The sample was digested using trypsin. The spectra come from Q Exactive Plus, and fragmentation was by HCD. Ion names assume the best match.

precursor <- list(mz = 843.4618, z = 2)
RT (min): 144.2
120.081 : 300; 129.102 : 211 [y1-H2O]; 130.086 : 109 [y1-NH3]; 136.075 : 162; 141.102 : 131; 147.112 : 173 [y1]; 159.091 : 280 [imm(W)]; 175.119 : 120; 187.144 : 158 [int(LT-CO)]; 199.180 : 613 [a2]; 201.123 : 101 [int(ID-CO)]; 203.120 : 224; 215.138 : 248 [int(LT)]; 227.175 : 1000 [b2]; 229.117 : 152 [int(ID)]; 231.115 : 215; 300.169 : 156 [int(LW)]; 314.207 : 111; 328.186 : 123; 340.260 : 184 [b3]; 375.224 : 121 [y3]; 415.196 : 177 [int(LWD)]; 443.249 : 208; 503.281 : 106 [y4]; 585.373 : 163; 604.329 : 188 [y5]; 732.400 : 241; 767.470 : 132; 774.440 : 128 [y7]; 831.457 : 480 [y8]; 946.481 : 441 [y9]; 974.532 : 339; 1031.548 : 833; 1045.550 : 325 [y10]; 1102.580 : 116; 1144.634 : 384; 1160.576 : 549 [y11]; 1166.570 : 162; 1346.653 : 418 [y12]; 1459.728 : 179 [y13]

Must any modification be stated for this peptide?
None.

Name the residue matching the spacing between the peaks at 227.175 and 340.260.
The gap comes to 113.085. The residue that fits is leucine or isoleucine (L/I), residue mass 113.084.

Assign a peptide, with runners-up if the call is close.
* ILLWDVDGGLTQIDK - 99%

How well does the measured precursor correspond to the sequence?
The deviation from the calculated m/z of 843.4591 is +3.2 ppm.

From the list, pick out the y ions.
y1, y3, y4, y5, y7, y8, y9, y10, y11, y12 and y13.